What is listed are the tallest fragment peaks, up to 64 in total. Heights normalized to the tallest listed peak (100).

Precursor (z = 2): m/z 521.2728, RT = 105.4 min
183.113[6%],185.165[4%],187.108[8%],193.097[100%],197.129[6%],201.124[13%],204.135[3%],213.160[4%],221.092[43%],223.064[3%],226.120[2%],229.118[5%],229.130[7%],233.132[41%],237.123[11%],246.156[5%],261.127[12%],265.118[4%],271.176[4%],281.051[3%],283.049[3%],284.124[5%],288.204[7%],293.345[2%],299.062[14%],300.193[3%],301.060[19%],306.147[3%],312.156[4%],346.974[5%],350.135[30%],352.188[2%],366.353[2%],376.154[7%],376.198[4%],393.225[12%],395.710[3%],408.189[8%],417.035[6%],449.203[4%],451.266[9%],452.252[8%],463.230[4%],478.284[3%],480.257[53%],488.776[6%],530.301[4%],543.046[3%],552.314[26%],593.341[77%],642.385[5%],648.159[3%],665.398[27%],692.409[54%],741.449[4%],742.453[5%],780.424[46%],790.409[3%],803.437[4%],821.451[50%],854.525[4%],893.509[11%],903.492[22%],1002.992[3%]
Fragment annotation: 246.156: y2+ +AR | 393.225: y3+ +F | 480.257: y4+ +S | 593.341: y5+ +I | 692.409: y6+ +V | 821.451: y7+ +E | 221.092: b2+ +GY | 350.135: b3+ +E | 449.203: b4+ +V | 229.130: y2-NH3+ | 376.198: y3-NH3+ | 463.230: y4-NH3+ | 803.437: y7-H2O+ | 193.097: a2+ | 183.113: internal IS-H2O | 185.165: internal VI-CO | 201.124: internal IS | 213.160: internal VI | 229.118: internal EV | 300.193: internal VIS | 306.147: internal SFA
ID: GYEVISFAR (very strong)
Monoisotopic mass: 1040.5291 Da; Precursor mass error: +1.9 ppm; Intensity explained: 56%; Cleavages seen: 6 of 8; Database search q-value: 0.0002; Source protein: Divinyl chlorophyllide a 8-vinyl-reductase, chloroplastic (CT1063, Q8KDI7); Residues: 40-48; Residues whose order the peaks leave open: G1-Y2, A8-R9

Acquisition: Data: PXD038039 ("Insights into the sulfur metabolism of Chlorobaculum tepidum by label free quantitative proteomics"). The sample was obtained from Chlorobaculum tepidum TLS. Protease for the digest: trypsin. Ion dissociation was performed by HCD.